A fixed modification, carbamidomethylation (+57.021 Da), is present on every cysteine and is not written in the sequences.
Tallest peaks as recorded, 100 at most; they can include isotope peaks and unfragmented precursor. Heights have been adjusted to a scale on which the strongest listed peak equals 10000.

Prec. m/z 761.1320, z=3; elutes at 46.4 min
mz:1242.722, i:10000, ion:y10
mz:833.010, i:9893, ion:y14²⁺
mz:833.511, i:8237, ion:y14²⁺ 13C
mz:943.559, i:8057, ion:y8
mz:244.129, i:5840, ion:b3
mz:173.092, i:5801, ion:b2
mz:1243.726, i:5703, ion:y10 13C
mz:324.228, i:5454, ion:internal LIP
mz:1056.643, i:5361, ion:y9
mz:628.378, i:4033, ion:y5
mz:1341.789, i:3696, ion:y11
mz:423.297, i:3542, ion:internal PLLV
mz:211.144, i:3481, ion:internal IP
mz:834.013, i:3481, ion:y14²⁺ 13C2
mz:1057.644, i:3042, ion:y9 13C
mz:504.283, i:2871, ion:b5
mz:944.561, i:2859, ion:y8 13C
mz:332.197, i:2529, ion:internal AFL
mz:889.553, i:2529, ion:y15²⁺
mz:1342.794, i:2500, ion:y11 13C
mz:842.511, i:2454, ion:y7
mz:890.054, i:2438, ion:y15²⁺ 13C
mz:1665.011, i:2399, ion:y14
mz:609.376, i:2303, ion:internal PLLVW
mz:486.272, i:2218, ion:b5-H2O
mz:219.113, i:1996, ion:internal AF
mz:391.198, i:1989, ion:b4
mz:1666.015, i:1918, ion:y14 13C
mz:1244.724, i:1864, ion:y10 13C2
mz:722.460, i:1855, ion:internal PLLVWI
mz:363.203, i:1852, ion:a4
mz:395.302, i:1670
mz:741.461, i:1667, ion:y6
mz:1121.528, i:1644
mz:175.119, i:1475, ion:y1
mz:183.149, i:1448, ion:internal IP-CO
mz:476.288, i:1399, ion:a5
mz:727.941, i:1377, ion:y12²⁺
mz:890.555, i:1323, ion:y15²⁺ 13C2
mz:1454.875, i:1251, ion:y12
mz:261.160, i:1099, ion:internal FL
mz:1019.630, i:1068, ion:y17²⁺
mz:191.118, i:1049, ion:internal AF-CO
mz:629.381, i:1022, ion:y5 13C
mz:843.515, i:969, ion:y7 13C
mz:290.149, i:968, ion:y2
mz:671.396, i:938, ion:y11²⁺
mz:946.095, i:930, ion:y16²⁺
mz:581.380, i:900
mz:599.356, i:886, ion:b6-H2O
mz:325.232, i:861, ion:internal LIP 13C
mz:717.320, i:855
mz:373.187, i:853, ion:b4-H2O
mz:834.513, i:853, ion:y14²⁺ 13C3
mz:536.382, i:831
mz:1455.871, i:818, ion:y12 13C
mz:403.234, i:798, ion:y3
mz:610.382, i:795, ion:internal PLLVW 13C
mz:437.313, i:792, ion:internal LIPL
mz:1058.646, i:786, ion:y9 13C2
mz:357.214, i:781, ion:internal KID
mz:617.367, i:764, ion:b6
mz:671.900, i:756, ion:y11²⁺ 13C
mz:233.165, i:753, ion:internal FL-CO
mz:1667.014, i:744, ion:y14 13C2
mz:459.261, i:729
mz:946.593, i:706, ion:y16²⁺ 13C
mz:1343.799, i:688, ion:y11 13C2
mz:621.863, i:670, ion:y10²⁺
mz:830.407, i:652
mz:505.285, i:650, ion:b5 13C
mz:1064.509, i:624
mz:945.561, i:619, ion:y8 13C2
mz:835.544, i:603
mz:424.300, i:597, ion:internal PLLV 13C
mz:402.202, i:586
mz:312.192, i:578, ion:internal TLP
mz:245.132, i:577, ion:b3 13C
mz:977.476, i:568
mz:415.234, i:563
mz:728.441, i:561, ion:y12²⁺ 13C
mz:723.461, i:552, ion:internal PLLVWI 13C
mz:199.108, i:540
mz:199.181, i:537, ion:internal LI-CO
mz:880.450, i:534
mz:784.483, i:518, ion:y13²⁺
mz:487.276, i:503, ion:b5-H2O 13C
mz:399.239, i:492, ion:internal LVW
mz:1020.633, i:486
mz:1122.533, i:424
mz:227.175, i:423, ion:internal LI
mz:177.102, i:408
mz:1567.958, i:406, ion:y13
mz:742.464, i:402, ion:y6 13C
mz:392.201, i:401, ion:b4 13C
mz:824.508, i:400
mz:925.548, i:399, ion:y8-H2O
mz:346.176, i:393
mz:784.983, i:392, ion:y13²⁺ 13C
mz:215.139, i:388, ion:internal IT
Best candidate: TAAFLIPLLVWITTLPKIDR, 0.99
PTMs: none
Calculated mass: 2280.3610 Da
Precursor mass error: +5.8 ppm
From protein: Probable ATP-dependent RNA helicase DDX23 (DDX23, Q9BUQ8)
Residues: 442-461
Taxon: Homo sapiens
Measured neutral mass: 2280.374 Da

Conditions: Derived from Homo sapiens. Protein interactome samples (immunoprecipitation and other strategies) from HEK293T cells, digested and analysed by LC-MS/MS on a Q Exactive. Recorded for this sample: strain: HEK293T; material: cells; treatment: MAGED2 R446C bait; genotype: MAGED2 R446C. Proteins were proteolysed with trypsin. Fragmentation mode: HCD.